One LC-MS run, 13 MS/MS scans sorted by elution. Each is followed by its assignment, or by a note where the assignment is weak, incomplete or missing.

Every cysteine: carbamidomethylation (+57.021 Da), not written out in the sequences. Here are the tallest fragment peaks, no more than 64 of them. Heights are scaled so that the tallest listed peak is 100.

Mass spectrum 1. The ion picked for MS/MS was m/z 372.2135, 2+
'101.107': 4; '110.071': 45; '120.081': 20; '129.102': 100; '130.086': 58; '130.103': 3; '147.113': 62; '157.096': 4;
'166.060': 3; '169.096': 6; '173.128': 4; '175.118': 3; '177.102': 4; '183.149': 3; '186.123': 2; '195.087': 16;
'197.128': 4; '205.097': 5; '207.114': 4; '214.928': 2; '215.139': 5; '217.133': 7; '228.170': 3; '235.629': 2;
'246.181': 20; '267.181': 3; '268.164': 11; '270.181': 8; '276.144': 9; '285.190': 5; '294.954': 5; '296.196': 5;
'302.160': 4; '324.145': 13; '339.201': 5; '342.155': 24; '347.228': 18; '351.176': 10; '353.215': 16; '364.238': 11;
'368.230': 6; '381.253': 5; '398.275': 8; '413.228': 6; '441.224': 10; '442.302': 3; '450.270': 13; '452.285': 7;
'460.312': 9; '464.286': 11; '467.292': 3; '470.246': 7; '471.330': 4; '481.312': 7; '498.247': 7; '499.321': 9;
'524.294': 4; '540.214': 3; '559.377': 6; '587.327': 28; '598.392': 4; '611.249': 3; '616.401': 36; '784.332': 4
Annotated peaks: immonium K at 101.107 | immonium H at 110.071 | immonium F at 120.081 | a2 at 129.102 | y1-NH3 at 130.086 | a2+i at 130.103 | y1 at 147.113 | b2 at 157.096 | int(GF-CO) at 177.102 | int(HG) at 195.087 | int(GF) at 205.097 | y2-H2O at 228.170 | y2 at 246.181 | b3-H2O at 276.144 | int(HGF) at 342.155 | b4 at 351.176 | int(VHGF) at 441.224 | y4 at 450.270 | b5 at 498.247 | y5 at 587.327
Likeliest peptide: GVHGFVK
Confidence: confident, 98%
Elemental formula: C35H54N10O8 | Matched intensity: 60% | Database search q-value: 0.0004

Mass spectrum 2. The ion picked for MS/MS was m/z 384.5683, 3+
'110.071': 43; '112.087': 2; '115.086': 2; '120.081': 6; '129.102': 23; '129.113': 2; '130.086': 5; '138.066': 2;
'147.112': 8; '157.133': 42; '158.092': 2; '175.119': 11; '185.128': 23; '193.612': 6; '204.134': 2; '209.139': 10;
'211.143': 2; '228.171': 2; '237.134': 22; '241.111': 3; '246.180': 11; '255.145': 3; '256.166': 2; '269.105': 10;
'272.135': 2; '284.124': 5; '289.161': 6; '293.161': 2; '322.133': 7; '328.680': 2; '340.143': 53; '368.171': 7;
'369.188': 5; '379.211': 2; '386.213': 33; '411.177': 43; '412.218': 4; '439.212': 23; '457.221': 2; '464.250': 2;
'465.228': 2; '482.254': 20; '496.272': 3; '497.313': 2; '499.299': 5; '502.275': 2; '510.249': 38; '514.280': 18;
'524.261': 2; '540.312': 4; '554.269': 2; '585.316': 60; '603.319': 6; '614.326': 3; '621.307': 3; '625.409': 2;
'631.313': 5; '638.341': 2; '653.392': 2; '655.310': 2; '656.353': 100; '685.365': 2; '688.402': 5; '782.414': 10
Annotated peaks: immonium R-NH3 at 112.087 | immonium R at 129.113 | y1-NH3 at 158.092 | y1 at 175.119 | y3^2 at 193.612 | y2-NH3 at 272.135 | y2 at 289.161 | y3-NH3 at 369.188 | y3 at 386.213 | y4 at 499.299 | y5 at 614.326 | b6 at 653.392 | y6 at 685.365 | y7 at 782.414
Likeliest peptide: LKKPADIPNR
Confidence: fairly confident, 90%
Elemental formula: C51H90N16O14 | Matched intensity: 12% | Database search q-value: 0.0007
Looks chimeric with: IAAMHVK (2+, m/z 385.22): y1 at 147.112 | b2 at 185.128 | y2 at 246.180 | b3 at 256.166 | y4 at 514.280 | b5 at 524.261 | y5 at 585.316 | y6 at 656.353

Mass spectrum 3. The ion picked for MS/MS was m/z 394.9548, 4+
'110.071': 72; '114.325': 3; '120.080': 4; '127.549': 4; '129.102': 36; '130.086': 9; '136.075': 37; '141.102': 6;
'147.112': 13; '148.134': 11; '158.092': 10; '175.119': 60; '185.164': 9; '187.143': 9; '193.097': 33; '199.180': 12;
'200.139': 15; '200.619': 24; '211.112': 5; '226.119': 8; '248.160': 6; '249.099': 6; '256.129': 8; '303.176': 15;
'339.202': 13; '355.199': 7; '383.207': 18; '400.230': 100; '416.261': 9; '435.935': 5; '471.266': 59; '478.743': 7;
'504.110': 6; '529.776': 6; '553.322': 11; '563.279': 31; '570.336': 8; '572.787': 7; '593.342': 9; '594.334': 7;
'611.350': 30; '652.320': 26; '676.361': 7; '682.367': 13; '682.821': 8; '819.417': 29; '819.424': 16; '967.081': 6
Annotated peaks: immonium H at 110.071 | immonium Y at 136.075 | y1-NH3 at 158.092 | y1 at 175.119 | a2 at 185.164 | y2 at 303.176 | y3 at 416.261 | y7^2 at 478.743 | y4 at 553.322 | y9^2 at 572.787 | y5 at 682.367 | y11^2 at 682.821 | y6 at 819.424
Likeliest peptide: IVGYSTHHEHLQR
Confidence: confident, 99%
Elemental formula: C69H105N23O20 | Matched intensity: 32% | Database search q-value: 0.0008

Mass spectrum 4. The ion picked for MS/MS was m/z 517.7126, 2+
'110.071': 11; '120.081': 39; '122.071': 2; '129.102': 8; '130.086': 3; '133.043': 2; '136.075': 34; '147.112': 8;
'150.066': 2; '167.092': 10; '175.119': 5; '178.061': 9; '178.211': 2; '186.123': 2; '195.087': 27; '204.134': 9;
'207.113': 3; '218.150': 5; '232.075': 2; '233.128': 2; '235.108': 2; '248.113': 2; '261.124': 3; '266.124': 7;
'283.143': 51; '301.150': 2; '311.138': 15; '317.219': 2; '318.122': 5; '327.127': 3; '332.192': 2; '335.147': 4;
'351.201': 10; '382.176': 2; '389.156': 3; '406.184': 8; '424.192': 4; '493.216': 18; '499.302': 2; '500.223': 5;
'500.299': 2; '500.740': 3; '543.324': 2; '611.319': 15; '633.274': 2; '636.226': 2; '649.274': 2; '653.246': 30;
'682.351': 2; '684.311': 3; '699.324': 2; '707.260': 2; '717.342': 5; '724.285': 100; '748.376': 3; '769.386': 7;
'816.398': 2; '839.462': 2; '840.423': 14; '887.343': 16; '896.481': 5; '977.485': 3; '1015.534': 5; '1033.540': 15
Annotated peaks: immonium F at 120.081 | immonium C(cam) at 133.043 | immonium Y at 136.075 | y1 at 175.119 | int(YA-CO) at 207.113 | int(AC) at 232.075 | int(YA) at 235.108 | a2 at 283.143 | b2 at 311.138 | y2-NH3 at 318.122 | y5^2 at 327.127 | y2 at 335.147 | b3 at 382.176 | y3-NH3 at 389.156 | y3 at 406.184 | y4 at 493.216 | y5-NH3 at 636.226 | y5 at 653.246 | y6-NH3 at 707.260 | y6 at 724.285 | y7 at 887.343
Likeliest peptide: FYACSACR
Confidence: confident, 99%
Elemental formula: C43H63N13O13S2 | Matched intensity: 60% | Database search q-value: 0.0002
Looks chimeric with: GHASAPYFGK (2+, m/z 517.76): y1 at 147.112 | b2 at 195.087 | y2 at 204.134 | b3 at 266.124 | y3 at 351.201 | b5 at 424.192 | y5 at 611.319 | y6 at 682.351 | b7 at 684.311 | y7 at 769.386 | y8 at 840.423 | y9 at 977.485

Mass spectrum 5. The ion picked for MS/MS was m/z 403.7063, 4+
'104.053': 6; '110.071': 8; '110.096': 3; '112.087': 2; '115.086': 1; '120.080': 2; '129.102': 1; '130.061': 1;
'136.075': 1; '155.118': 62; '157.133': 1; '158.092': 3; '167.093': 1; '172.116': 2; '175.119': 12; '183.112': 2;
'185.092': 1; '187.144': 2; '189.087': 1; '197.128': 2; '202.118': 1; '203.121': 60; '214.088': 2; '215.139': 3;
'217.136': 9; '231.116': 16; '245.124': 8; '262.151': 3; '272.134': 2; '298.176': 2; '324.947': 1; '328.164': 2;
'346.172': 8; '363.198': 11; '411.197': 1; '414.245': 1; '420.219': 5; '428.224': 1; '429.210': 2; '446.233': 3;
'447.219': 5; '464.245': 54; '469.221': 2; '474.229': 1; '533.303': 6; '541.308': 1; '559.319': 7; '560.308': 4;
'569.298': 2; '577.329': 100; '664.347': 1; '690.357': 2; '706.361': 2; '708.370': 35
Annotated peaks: -
Likeliest peptide: not identified

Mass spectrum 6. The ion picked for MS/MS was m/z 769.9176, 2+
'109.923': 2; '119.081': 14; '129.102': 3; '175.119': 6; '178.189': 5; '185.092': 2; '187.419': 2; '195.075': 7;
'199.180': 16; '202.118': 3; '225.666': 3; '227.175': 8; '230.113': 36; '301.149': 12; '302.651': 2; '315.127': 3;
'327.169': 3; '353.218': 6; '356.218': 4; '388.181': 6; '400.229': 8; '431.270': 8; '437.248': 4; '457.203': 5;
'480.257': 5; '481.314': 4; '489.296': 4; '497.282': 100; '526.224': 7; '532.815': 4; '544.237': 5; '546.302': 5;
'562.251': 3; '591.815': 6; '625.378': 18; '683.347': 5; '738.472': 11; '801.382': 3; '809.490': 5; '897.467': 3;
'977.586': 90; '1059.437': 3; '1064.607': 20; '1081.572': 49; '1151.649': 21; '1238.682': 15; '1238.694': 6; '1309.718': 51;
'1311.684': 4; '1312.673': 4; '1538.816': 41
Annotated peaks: y1 at 175.119 | int(SP) at 185.092 | a2 at 202.118 | b2 at 230.113 | b3 at 301.149 | int(PAAL) at 353.218 | b4 at 388.181 | y4 at 400.229 | b5-H2O at 457.203 | y5-NH3 at 480.257 | int(PAALK) at 481.314 | y10^2 at 489.296 | y5 at 497.282 | y11^2 at 532.815 | b6-H2O at 544.237 | b6 at 562.251 | y6 at 625.378 | y8 at 809.490 | y10 at 977.586 | y12 at 1151.649 | y13 at 1238.682 | y14 at 1309.718 | precursor at 1538.816
Likeliest peptide: TQASSSPAALKPPAGR
Confidence: confident, 99%
Elemental formula: C65H111N21O22 | Matched intensity: 68% | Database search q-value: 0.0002

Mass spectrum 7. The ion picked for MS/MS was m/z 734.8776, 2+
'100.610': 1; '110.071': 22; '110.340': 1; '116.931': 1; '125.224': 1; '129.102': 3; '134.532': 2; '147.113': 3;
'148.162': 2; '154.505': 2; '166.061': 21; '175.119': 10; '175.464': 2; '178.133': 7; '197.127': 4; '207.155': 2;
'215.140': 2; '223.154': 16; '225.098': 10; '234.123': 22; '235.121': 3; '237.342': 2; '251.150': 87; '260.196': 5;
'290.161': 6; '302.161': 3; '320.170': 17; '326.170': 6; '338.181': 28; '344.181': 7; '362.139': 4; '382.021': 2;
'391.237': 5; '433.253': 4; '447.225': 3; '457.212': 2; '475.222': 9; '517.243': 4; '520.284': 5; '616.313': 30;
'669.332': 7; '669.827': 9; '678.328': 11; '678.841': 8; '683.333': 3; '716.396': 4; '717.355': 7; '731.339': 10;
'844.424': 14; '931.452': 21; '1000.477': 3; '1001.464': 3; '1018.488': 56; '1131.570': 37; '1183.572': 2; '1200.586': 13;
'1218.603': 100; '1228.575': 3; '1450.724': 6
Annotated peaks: immonium H at 110.071 | y1 at 175.119 | a2 at 223.154 | int(HS) at 225.098 | b2 at 251.150 | b3-H2O at 320.170 | b3 at 338.181 | b4-H2O at 433.253 | y5 at 517.243 | b5-H2O at 520.284 | y6 at 616.313 | y13-H2O^2 at 669.332 | y13-NH3^2 at 669.827 | y13^2 at 678.328 | y7 at 731.339 | y8 at 844.424 | y9 at 931.452 | y10-H2O at 1000.477 | y10-NH3 at 1001.464 | y10 at 1018.488 | y11 at 1131.570 | y12-H2O at 1200.586 | y12 at 1218.603
Likeliest peptide: LHSISSIDVNGGNR
Confidence: confident, 99%
Elemental formula: C60H101N21O22 | Matched intensity: 76% | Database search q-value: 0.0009

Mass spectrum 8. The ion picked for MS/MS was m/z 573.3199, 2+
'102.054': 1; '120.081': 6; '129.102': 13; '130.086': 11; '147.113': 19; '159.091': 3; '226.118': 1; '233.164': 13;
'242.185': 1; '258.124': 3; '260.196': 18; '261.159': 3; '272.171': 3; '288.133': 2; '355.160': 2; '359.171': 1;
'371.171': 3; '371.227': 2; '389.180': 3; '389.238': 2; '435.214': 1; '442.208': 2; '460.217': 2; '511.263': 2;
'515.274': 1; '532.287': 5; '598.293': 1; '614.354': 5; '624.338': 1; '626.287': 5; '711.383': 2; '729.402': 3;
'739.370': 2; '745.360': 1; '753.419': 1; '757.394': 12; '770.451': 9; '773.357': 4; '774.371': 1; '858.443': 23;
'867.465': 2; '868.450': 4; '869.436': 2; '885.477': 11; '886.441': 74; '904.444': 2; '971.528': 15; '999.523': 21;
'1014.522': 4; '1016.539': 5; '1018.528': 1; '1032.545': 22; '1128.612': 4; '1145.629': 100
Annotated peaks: immonium E at 102.054 | immonium F at 120.081 | y1-H2O at 129.102 | y1-NH3 at 130.086 | y1 at 147.113 | int(PQ) at 226.118 | a2 at 233.164 | y2-H2O at 242.185 | y2 at 260.196 | b2 at 261.159 | int(PQE) at 355.160 | y3-H2O at 371.227 | y3 at 389.238 | b7-NH3^2 at 435.214 | int(RPQE) at 511.263 | b4 at 532.287 | y5 at 614.354 | a6 at 729.402 | y6-NH3 at 753.419 | b6 at 757.394 | y6 at 770.451 | a7 at 858.443 | y7-H2O at 867.465 | y7-NH3 at 868.450 | y7 at 885.477 | b7 at 886.441 | a8 at 971.528 | b8 at 999.523 | y8 at 1032.545 | precursor at 1145.629
Likeliest peptide: LFDRPQELK
Confidence: confident, 99%
Elemental formula: C52H84N14O15 | Matched intensity: 87% | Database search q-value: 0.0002

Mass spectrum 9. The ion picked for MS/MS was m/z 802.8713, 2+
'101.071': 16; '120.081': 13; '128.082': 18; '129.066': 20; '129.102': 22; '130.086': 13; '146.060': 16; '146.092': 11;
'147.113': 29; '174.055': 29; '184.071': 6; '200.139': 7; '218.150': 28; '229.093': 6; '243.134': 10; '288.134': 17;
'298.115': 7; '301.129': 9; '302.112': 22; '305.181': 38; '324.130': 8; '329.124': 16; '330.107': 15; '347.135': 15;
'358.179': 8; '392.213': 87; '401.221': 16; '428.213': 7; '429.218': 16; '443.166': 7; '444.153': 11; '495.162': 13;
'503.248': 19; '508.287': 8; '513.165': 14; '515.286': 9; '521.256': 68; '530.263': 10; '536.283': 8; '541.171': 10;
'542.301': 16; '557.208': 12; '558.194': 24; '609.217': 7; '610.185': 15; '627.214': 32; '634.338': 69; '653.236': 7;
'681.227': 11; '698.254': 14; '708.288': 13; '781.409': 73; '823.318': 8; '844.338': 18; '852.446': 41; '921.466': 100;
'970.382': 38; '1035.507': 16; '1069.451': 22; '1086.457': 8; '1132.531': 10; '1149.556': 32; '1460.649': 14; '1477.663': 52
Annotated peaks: immonium F at 120.081 | a5 at 508.287 | b5 at 536.283 | y4 at 609.217 | y5 at 708.288 | y6 at 823.318 | y7 at 970.382 | y8 at 1069.451
Likeliest peptide: VLEGHVFDVNCCR
Confidence: fairly confident, 90%
Elemental formula: C67H105N21O21S2 | Matched intensity: 9% | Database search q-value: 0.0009

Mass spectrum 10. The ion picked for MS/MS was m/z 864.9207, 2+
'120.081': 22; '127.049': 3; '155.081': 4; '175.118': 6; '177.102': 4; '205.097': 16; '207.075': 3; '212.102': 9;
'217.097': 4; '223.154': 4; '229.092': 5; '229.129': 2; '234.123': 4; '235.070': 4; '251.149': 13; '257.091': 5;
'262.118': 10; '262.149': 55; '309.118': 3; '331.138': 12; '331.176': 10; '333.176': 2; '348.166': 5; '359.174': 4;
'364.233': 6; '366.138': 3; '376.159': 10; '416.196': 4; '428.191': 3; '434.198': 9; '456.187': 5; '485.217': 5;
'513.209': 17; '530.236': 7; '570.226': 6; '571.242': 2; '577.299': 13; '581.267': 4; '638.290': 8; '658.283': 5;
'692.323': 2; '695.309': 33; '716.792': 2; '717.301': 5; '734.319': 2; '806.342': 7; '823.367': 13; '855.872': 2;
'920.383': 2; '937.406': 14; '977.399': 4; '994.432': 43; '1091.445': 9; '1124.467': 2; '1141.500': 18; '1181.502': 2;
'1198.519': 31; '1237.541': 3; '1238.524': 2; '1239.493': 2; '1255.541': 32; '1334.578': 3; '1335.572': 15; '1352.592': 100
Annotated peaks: immonium F at 120.081 | a2 at 223.154 | b2 at 251.149 | y3 at 333.176 | b3 at 364.233 | y5 at 577.299 | y6 at 692.323 | y11 at 1237.541
Likeliest peptide: LHLQGQTMQDPFGEK
Confidence: fairly confident, 90%
Elemental formula: C75H117N21O24S | Matched intensity: 10% | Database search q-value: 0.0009

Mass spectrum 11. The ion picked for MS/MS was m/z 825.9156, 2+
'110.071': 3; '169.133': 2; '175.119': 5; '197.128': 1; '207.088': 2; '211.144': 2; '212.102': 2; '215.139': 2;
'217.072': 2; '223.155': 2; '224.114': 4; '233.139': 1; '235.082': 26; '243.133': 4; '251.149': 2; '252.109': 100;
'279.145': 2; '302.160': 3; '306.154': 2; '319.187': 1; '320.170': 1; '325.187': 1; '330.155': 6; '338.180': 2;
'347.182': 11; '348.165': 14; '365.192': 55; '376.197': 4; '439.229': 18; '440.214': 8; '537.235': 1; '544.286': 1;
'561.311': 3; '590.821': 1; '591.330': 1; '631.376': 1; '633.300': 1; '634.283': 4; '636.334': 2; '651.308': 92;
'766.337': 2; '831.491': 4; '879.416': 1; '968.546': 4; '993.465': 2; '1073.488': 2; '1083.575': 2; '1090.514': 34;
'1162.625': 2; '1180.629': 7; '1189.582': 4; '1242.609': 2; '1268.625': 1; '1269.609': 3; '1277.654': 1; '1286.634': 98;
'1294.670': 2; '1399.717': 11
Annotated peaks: immonium H at 110.071 | int(PV-CO) at 169.133 | y1 at 175.119 | int(PV) at 197.128 | int(LP) at 211.144 | int(PN) at 212.102 | int(HL-CO) at 223.155 | a2 at 224.114 | b2-NH3 at 235.082 | int(HL) at 251.149 | b2 at 252.109 | y2-H2O at 320.170 | int(PNL) at 325.187 | y2 at 338.180 | b3-H2O at 347.182 | b3-NH3 at 348.165 | b3 at 365.192 | y3 at 439.229 | y7^2 at 440.214 | b5-NH3 at 544.286 | b5 at 561.311 | y5-H2O at 633.300 | y5-NH3 at 634.283 | int(PVPNLD) at 636.334 | y5 at 651.308 | y6 at 766.337 | y7 at 879.416 | y8 at 993.465 | y9-NH3 at 1073.488 | y9 at 1090.514 | y10 at 1189.582 | y11-H2O at 1268.625 | y11-NH3 at 1269.609 | y11 at 1286.634 | y12 at 1399.717
Likeliest peptide: NHLPVPNLDPDTYR
Confidence: confident, 99%
Elemental formula: C73H111N21O23 | Matched intensity: 90% | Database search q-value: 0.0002

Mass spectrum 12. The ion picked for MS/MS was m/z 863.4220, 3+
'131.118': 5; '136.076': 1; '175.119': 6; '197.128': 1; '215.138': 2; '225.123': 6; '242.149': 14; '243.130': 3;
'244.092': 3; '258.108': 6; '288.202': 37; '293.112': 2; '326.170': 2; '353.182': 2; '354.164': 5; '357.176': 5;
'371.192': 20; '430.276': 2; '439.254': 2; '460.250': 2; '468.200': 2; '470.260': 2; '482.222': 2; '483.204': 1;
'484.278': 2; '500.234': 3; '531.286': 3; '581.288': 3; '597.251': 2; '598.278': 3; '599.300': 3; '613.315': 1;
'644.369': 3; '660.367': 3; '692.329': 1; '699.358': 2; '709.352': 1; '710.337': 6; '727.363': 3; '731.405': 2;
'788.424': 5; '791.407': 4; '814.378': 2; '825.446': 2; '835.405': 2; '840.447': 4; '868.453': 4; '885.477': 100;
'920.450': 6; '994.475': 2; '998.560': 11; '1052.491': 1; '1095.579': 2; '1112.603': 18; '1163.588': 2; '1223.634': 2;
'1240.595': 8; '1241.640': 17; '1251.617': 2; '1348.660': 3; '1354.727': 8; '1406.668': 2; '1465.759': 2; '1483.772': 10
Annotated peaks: immonium Y at 136.076 | y1 at 175.119 | y2 at 288.202 | b2 at 293.112 | int(LDP) at 326.170 | y4 at 430.276 | y6 at 660.367 | b5 at 699.358 | y7 at 791.407 | b6 at 814.378 | y8 at 920.450 | b8-H2O at 994.475 | b10 at 1240.595 | y11 at 1251.617 | y12 at 1348.660 | b12-H2O at 1406.668
Likeliest peptide: YEIHRDPTLDPSLMEMTEAALR
Confidence: confident, 99%
Elemental formula: C111H178N30O37S2 | Matched intensity: 21% | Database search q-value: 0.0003

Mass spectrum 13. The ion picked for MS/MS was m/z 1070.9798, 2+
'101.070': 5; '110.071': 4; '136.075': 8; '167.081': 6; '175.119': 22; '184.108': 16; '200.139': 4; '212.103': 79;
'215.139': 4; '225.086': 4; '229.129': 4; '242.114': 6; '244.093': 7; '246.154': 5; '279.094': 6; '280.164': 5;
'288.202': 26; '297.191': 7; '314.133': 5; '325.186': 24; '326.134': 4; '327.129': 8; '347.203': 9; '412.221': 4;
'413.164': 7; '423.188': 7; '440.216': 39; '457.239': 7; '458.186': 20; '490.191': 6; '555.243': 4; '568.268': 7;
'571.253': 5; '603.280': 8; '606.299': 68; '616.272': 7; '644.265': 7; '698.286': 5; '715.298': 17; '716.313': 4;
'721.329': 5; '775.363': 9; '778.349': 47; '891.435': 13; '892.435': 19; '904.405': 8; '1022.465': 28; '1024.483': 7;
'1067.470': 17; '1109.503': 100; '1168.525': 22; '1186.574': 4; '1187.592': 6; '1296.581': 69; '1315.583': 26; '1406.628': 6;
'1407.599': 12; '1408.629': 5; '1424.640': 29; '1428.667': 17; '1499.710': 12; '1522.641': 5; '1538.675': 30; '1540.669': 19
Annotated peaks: immonium Q at 101.070 | immonium Y at 136.075 | y1 at 175.119 | y2-NH3 at 229.129 | y2 at 246.154 | b2 at 279.094 | int(PNI) at 325.186 | int(DPN) at 327.129 | y3 at 347.203 | int(DPNI) at 440.216 | b4 at 490.191 | int(PNIDQ) at 568.268 | b5 at 603.280 | y5 at 606.299 | y6 at 721.329 | y7 at 778.349 | y8 at 891.435 | y9 at 1022.465 | y10 at 1109.503 | y12-NH3 at 1406.628 | y13 at 1538.675
Likeliest peptide: YDPNIDQWSMLGDMQTAR
Confidence: confident, 99%
Elemental formula: C91H137N25O31S2 | Matched intensity: 45% | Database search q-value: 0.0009

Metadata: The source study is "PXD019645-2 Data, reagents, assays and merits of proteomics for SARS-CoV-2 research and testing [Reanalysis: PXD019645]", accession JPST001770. The protease here was trypsin. Measured on Orbitrap Fusion Lumos.